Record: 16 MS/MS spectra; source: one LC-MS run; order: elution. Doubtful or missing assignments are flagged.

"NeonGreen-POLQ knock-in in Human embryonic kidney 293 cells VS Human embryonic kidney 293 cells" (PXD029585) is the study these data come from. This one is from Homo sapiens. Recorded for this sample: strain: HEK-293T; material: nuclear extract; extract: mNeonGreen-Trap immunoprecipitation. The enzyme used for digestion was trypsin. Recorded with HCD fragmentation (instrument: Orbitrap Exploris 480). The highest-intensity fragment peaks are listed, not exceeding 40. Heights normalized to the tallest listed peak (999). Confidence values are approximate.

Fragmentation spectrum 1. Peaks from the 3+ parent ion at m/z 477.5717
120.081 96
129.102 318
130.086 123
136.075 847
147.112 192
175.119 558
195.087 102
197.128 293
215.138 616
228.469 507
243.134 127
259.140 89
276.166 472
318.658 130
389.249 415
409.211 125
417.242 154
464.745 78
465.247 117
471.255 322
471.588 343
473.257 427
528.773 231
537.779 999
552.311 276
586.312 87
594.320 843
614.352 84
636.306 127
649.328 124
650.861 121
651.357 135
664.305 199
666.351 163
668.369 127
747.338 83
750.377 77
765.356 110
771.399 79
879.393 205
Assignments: 136.075 is immonium Y, 175.119 is y1, 259.140 is y2-NH3, 276.166 is y2, 389.249 is y3, 552.311 is y4, 636.306 is a6, 649.328 is y5-NH3, 664.305 is b6, 666.351 is y5, 747.338 is b7-H2O, 750.377 is y6-NH3, 765.356 is b7, 879.393 is b8
Best match: YERGSATNYITR (high)
Molecular formula: C61H95N19O21
Calculated monoisotopic mass: 1429.6950 Da
Share of listed intensity explained: 36%
Protein match: Pescadillo homolog (PES1, O00541)

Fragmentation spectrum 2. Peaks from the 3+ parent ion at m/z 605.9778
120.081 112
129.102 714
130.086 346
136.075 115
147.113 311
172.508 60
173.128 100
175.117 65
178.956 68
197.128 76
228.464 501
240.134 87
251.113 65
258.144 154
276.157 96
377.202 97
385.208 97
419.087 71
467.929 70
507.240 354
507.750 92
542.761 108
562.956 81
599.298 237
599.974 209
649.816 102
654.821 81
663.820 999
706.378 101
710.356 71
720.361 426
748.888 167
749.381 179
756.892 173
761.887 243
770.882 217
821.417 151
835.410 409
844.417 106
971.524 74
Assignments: 129.102 is y1-H2O, 130.086 is y1-NH3, 147.113 is y1, 258.144 is y2-H2O, 276.157 is y2, 377.202 is y3, 385.208 is b6^2, 507.240 is b8^2, 542.761 is b9^2, 599.298 is b10^2, 599.974 is precursor-H2O^3, 654.821 is b11-H2O^2, 663.820 is b11^2, 720.361 is b12^2, 756.892 is y13-H2O^2, 761.887 is b13-H2O^2, 770.882 is b13^2, 835.410 is b14^2
Best match: ERQAQREDALELTEK (high)
Molecular formula: C74H126N24O29
Calculated monoisotopic mass: 1814.9123 Da
Share of listed intensity explained: 68%
Protein match: Nucleolar protein 14 (NOP14, P78316)

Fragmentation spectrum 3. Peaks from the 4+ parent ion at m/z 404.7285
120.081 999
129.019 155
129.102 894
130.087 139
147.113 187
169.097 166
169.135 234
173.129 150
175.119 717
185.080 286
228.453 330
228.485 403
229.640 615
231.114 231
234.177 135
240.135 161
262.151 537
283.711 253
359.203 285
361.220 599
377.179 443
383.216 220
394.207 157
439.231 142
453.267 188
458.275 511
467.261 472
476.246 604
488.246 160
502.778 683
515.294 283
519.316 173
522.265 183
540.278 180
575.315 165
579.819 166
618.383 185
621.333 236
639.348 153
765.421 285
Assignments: 175.119 is y1, 229.640 is y4^2, 240.135 is int. PAA, 262.151 is y2, 361.220 is y3, 383.216 is b7^2, 394.207 is int. PAAPG, 458.275 is y4, 467.261 is b9^2, 502.778 is b10^2, 515.294 is y5, 579.819 is b12^2, 765.421 is b7
Best match: KDVLTAHPAAPGPVSR (high)
Molecular formula: C71H118N22O21
Calculated monoisotopic mass: 1614.8842 Da
Share of listed intensity explained: 41%
Protein match: SUN domain-containing protein 1 (SUN1, O94901)

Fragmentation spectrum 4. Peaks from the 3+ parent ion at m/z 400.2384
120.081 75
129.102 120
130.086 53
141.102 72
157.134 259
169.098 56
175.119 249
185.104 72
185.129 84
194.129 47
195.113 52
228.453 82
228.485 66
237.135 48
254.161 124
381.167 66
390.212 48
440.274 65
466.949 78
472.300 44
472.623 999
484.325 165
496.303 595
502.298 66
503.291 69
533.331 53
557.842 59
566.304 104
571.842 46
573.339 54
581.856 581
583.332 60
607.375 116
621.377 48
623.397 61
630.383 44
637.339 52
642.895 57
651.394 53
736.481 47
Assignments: 175.119 is y1, 390.212 is y3, 503.291 is y4, 566.304 is b5-NH3, 583.332 is b5
Best match: RLNAQILSQR (fairly high)
Molecular formula: C50H91N19O15
Calculated monoisotopic mass: 1197.6942 Da
Share of listed intensity explained: 10%
Protein match: Nesprin-2 (SYNE2, Q8WXH0)

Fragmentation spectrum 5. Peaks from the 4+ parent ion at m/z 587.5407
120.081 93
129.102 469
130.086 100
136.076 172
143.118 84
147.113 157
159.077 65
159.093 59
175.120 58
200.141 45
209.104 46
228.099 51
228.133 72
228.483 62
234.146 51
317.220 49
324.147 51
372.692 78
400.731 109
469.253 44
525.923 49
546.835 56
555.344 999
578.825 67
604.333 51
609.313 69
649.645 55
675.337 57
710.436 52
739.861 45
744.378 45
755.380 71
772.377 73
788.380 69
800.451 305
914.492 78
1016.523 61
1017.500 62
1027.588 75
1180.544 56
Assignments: 120.081 is immonium F, 129.102 is y1-H2O, 130.086 is y1-NH3, 136.076 is immonium Y, 147.113 is y1, 200.141 is a2, 228.133 is b2, 469.253 is y4, 755.380 is y7, 788.380 is b15-NH3^2, 1180.544 is y10
Best match: VQNATTKGPNGVYDFSQAHNAK (low)

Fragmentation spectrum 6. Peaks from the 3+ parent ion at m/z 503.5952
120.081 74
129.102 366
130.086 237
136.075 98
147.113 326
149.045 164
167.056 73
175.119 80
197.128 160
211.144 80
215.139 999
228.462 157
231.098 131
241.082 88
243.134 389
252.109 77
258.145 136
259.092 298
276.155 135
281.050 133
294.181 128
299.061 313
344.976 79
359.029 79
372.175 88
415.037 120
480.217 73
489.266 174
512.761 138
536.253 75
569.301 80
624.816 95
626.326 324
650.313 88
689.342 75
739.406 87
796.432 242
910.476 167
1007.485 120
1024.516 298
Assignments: 129.102 is y1-H2O, 130.086 is y1-NH3, 147.113 is y1, 215.139 is a2, 231.098 is int. EE-CO, 241.082 is int. EE-H2O, 243.134 is b2, 252.109 is int. HN, 258.145 is y2-H2O, 259.092 is int. EE, 276.155 is y2, 372.175 is b3, 480.217 is int. HNVE, 489.266 is y4, 512.761 is y9^2, 569.301 is y10^2, 624.816 is y11-H2O^2, 626.326 is y5, 689.342 is y12-H2O^2, 739.406 is y6, 796.432 is y7, 910.476 is y8, 1007.485 is y9-NH3, 1024.516 is y9
Best match: IEEINNGLHNVEK (high)
Molecular formula: C64H105N19O23
Calculated monoisotopic mass: 1507.7631 Da
Share of listed intensity explained: 73%
Protein match: Nesprin-2 (SYNE2, Q8WXH0)

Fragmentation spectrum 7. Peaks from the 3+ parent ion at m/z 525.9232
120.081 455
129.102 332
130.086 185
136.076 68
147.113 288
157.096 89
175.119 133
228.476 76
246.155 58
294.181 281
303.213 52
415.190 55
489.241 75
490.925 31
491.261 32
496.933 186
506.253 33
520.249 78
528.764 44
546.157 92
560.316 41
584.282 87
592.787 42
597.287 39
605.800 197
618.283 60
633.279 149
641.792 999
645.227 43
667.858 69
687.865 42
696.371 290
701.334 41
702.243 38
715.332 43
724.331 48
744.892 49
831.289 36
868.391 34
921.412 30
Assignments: 120.081 is immonium F, 129.102 is y1-H2O, 130.086 is y1-NH3, 136.076 is immonium Y, 147.113 is y1, 294.181 is y2, 415.190 is b3, 520.249 is b8^2, 584.282 is b9^2, 633.279 is b10-NH3^2, 641.792 is b10^2, 701.334 is y11-H2O^2, 715.332 is b11^2, 921.412 is b7-NH3
Best match: REEYRGFTQDFK (fairly high)
Molecular formula: C70H102N20O22
Calculated monoisotopic mass: 1574.7478 Da
Share of listed intensity explained: 62%
Protein match: U4/U6.U5 tri-snRNP-associated protein 1 (SART1, O43290)

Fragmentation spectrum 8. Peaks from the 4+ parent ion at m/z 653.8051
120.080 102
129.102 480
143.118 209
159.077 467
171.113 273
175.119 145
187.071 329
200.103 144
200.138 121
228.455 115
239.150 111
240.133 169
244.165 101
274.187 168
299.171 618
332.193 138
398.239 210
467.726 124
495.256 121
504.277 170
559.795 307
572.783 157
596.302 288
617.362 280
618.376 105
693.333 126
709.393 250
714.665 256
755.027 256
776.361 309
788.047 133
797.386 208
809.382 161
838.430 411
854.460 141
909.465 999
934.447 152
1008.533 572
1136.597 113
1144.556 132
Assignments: 120.080 is immonium F, 159.077 is a2, 175.119 is y1, 187.071 is b2, 274.187 is y2, 467.726 is y7^2, 714.665 is y17^3, 776.361 is y19^3, 797.386 is y6, 809.382 is y20^3, 934.447 is y7
Best match: DAVGQPPRETDFM[Oxidation]AFHQEHEVR (fairly high)
Molecular formula: C112H166N34O37S
Calculated monoisotopic mass: 2611.1874 Da
Share of listed intensity explained: 25%
Protein match: SUN domain-containing protein 1 (SUN1, O94901)
Probable co-eluting peptide: VAQVAEITYGQK [z=2] - 171.113 is b2, 299.171 is b3, 332.193 is y3, 398.239 is b4, 495.256 is y4, 596.302 is y5, 838.430 is y7, 909.465 is y8, 1008.533 is y9, 1136.597 is y10

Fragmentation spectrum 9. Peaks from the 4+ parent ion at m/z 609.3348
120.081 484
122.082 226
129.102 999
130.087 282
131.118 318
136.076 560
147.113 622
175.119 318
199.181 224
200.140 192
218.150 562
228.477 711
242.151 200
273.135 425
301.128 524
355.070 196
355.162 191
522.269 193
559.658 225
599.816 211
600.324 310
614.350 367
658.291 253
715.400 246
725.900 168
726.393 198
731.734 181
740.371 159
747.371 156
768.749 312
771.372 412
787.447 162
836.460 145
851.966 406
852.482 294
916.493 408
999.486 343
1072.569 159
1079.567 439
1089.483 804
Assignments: 129.102 is y1-H2O, 130.087 is y1-NH3, 147.113 is y1, 242.151 is b2, 355.162 is int. PEQ, 614.350 is y5, 715.400 is y6, 731.734 is y19^3, 836.460 is y14^2, 851.966 is b15-NH3^2, 1072.569 is y9, 1079.567 is b19-NH3^2
Best match: LQDGVHIIKETKEEVTPEQLK (fairly high)
Molecular formula: C107H180N28O36
Calculated monoisotopic mass: 2433.3115 Da
Share of listed intensity explained: 31%
Protein match: Probable U3 small nucleolar RNA-associated protein 11 (UTP11, Q9Y3A2)

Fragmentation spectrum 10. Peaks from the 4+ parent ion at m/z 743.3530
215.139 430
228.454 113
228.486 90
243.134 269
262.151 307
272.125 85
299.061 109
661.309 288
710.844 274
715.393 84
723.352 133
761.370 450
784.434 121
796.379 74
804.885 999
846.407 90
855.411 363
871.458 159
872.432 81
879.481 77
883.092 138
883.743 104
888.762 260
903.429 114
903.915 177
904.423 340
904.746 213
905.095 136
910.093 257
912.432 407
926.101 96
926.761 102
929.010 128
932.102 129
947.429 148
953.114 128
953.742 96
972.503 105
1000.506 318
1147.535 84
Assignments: 215.139 is a2, 243.134 is b2, 262.151 is y2, 661.309 is y11^2, 710.844 is y12^2, 761.370 is y13^2, 784.434 is b7, 804.885 is y14^2, 846.407 is y15-H2O^2, 855.411 is y15^2, 871.458 is b8, 903.429 is y16-H2O^2, 903.915 is y16-NH3^2, 904.423 is y16-NH3^2 iso1, 910.093 is y24^3, 912.432 is y16^2, 953.114 is y25^3, 1000.506 is b9, 1147.535 is b10
Best match: LENARLSSEM[Oxidation]NTSTVNSAREELMESR (high)
Molecular formula: C117H200N38O48S2
Calculated monoisotopic mass: 2969.3819 Da
Share of listed intensity explained: 69%
Protein match: Lamin-B1 (LMNB1, P20700)

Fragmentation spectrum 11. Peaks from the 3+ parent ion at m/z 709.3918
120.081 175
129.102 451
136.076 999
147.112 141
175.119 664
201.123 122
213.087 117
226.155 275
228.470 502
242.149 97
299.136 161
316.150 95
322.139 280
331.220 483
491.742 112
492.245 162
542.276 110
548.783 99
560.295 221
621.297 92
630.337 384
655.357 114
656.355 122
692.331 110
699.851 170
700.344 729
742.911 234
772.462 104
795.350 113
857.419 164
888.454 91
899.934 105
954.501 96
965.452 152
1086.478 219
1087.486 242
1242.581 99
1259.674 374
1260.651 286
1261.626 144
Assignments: 120.081 is immonium F, 175.119 is y1, 213.087 is b2-H2O, 630.337 is y11^2, 742.911 is y13^2, 772.462 is y6, 1259.674 is y11
Best match: ETLQAVPKPGAFDLEQVKR (low)

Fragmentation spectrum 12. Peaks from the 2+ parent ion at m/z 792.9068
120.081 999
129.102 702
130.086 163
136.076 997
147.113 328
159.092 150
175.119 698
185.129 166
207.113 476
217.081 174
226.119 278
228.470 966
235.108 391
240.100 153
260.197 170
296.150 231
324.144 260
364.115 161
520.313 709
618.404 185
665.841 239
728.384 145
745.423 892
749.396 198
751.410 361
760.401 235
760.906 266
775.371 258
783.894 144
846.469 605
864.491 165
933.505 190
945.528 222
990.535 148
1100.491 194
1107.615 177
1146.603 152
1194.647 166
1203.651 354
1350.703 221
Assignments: 120.081 is immonium F, 129.102 is y1-H2O, 130.086 is y1-NH3, 136.076 is immonium Y, 147.113 is y1, 207.113 is a2, 226.119 is int. PQ, 235.108 is b2, 260.197 is y2, 520.313 is y4, 745.423 is y6, 783.894 is precursor-H2O^2, 846.469 is y7, 1146.603 is y10, 1350.703 is y12
Best match: YAFGSNVTPQPYLK (high)
Molecular formula: C75H109N17O21
Calculated monoisotopic mass: 1583.7984 Da
Share of listed intensity explained: 53%
Protein match: Transcriptional adapter 1 (TADA1, Q96BN2)

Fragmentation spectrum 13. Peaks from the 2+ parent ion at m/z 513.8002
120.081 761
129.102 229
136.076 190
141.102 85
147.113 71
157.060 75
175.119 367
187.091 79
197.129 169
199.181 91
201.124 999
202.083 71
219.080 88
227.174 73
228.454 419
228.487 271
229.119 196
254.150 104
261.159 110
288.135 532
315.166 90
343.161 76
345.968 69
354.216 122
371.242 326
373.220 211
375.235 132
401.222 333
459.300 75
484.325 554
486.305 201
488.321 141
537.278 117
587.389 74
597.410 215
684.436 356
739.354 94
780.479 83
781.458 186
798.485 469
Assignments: 175.119 is y1, 197.129 is int. PV, 199.181 is int. IL-CO, 201.124 is a2, 202.083 is int. NS, 227.174 is int. IL, 229.119 is b2, 315.166 is a3, 343.161 is b3, 354.216 is y3-NH3, 371.242 is y3, 484.325 is y4, 597.410 is y5, 684.436 is y6, 780.479 is y7-H2O, 781.458 is y7-NH3, 798.485 is y7
Best match: DLNSILPVR (high)
Molecular formula: C45H79N13O14
Calculated monoisotopic mass: 1025.5869 Da
Share of listed intensity explained: 50%
Protein match: Poly(A) RNA polymerase GLD2 (TENT2, Q6PIY7)

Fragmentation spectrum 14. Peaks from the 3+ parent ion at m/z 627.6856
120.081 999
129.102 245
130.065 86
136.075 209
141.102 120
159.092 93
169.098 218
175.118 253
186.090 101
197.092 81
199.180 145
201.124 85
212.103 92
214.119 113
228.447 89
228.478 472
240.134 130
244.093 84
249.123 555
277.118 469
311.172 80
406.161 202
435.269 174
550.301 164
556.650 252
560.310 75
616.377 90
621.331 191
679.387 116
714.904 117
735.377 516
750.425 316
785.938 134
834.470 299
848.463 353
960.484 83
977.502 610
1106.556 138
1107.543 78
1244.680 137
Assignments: 175.118 is y1, 197.092 is b2-NH3, 214.119 is b2, 311.172 is b3, 556.650 is y15^3, 616.377 is y5, 679.387 is y11^2, 714.904 is y12^2, 750.425 is y13^2, 785.938 is y14^2, 834.470 is y15^2, 1244.680 is y10
Best match: VNPAAALEELEKIEKAR (high)
Molecular formula: C82H141N23O27
Calculated monoisotopic mass: 1880.0367 Da
Share of listed intensity explained: 23%
Protein match: U3 small nucleolar RNA-associated protein 14 homolog A (UTP14A, Q9BVJ6)
Probable co-eluting peptide: FEELNADLFR [z=2] - 277.118 is b2, 406.161 is b3, 435.269 is y3, 550.301 is y4, 621.331 is y5, 735.377 is y6, 848.463 is y7, 977.502 is y8

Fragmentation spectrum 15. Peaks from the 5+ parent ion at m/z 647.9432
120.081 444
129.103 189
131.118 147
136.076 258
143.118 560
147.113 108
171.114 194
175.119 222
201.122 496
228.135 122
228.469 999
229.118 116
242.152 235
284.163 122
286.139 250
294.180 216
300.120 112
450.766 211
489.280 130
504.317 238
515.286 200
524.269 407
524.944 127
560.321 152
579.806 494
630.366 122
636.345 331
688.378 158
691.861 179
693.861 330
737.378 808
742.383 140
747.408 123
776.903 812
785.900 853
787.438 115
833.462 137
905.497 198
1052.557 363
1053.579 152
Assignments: 120.081 is immonium F, 136.076 is immonium Y, 143.118 is a2, 171.114 is b2, 175.119 is y1, 201.122 is int. IS, 228.135 is int. IN, 229.118 is int. LD, 286.139 is b3, 300.120 is int. PSD, 450.766 is y7^2, 515.286 is y8^2, 524.269 is y13^3, 579.806 is y9^2, 636.345 is y10^2, 693.861 is y11^2, 737.378 is y12^2, 776.903 is b14^2, 785.900 is y13^2, 833.462 is b15^2
Best match: GLDISNVKHVINFDLPSDIEEYVHRIGR (fairly high)
Molecular formula: C144H227N41O44
Calculated monoisotopic mass: 3234.6786 Da
Share of listed intensity explained: 64%
Protein match: ATP-dependent RNA helicase DDX3X (DDX3X, O00571)

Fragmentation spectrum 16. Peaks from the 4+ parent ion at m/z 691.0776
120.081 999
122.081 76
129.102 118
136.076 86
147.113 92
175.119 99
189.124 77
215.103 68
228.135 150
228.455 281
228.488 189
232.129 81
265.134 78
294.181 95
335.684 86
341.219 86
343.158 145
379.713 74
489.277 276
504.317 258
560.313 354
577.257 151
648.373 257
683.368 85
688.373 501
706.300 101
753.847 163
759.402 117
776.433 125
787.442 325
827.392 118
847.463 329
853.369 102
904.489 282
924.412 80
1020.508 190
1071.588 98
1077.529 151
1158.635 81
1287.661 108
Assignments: 120.081 is immonium F, 129.102 is y1-H2O, 136.076 is immonium Y, 147.113 is y1, 577.257 is y6, 706.300 is y7, 753.847 is b13^2, 827.392 is b14^2, 853.369 is y8, 924.412 is y9
Best match: KEDEKAAAEIYEEFLAAFEGSDGNK (fairly high)
Molecular formula: C121H181N29O45
Calculated monoisotopic mass: 2760.2766 Da
Share of listed intensity explained: 28%
Protein match: U2 snRNP-associated SURP motif-containing protein (U2SURP, O15042)